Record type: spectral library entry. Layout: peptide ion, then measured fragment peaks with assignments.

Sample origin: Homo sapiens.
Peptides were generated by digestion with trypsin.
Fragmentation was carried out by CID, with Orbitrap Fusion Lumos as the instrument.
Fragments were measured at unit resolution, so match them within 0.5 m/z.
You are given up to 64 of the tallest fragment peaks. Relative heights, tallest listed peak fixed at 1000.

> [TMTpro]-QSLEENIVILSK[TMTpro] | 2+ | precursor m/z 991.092
433.29  304 "b1", 451.34  716 "y1", 538.38  435 "y2", 651.48  801 "y3", 677.34  232, 762.51  304 "b4",
764.50  601 "y4", 765.74  248, 766.77  265, 767.75  212, 845.74  216, 863.60  385 "y5",
873.58  262 "b5-18", 883.47  279, 891.56  287 "b5", 909.80  290, 919.74  223, 924.37  290,
930.77  252, 932.85  582, 938.07  281, 941.24  289, 942.19  432, 950.62  314,
951.78  229, 955.95  225, 959.19  902, 960.32  216, 961.16  217, 964.10  494,
967.90  338, 969.68  351, 970.74  463, 971.73  300, 972.89  324, 973.62  729,
974.72  302, 975.74  550, 976.87  536, 979.59  522, 982.33  1000 "precursor-18^2", 1090.67  302 "y7",
1118.59  511 "b7", 1119.69  243 "b7 M+1", 1162.37  212, 1198.75  227, 1217.66  986 "b8", 1218.66  313 "b8 M+1",
1219.65  212, 1261.08  223, 1269.75  478, 1330.76  757 "b9", 1331.73  488 "b9 M+1", 1408.14  331,
1409.07  319, 1443.84  449 "b10", 1444.80  214 "b10 M+1", 1530.79  216 "b11", 1548.87  267 "y11", 1820.97  420,
1821.98  304, 1825.04  266, 1826.05  725, 1826.98  605
How sure: almost certain, 99%